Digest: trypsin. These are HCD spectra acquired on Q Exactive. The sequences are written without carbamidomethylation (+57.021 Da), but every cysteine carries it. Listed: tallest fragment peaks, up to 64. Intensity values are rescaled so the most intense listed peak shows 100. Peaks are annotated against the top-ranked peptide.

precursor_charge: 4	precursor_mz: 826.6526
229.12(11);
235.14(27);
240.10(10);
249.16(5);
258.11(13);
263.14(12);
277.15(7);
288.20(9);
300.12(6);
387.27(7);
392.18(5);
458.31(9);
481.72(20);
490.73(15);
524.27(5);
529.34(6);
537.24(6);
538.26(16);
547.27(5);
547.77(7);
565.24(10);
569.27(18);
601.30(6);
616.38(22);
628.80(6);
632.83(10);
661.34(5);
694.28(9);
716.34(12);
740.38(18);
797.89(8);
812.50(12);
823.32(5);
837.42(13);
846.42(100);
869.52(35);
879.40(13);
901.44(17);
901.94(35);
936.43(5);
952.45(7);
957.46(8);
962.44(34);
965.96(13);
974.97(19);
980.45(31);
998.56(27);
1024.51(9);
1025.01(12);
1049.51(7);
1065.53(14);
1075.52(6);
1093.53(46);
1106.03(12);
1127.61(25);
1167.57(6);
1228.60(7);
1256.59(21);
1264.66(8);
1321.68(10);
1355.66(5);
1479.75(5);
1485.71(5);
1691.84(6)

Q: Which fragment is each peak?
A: {"288.20": "y2 +IR", "387.27": "y3 +V", "458.31": "y4 +A", "529.34": "y5 +A", "616.38": "y6 +S", "812.50": "y8 +PV", "869.52": "y9 +G", "998.56": "y10 +E", "1127.61": "y11 +E", "1264.66": "y12 +H", "632.83": "y12^2", "1321.68": "y13 +G", "661.34": "y13^2", "1479.75": "y15 +SA", "740.38": "y15^2", "797.89": "y16^2 +D", "1691.84": "y17 +P", "846.42": "y17^2", "974.97": "y19^2 +EQ", "1024.51": "y20^2 +V", "1106.03": "y21^2 +Y", "569.27": "b5", "716.34": "b6 +F", "879.40": "b7 +Y", "980.45": "b8 +T", "490.73": "b8^2", "1093.53": "b9 +I", "547.27": "b9^2", "1256.59": "b10 +Y", "628.80": "b10^2", "1355.66": "b11 +V", "837.42": "y17-18^2", "901.44": "y18-18^2", "901.94": "y18-17^2", "965.96": "y19-18^2", "962.44": "b8-18", "481.72": "b8-18^2", "1075.52": "b9-18", "538.26": "b9-18^2", "952.45": "a8", "1065.53": "a9", "1228.60": "a10", "229.12": "internal VE", "235.14": "internal YV-28", "240.10": "internal EQ-18", "249.16": "internal IY-28", "258.11": "internal EQ", "263.14": "internal YV", "277.15": "internal IY", "300.12": "internal PDS", "392.18": "internal YVE", "565.24": "internal PDSAGH", "1025.01": "y20^2 iso1"}

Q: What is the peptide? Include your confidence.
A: AERPDFYTIYVEQPDSAGHEEGPVSAAVIR, very high, 99%

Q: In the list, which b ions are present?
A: b5, b6, b7, b8, b9, b10 and b11.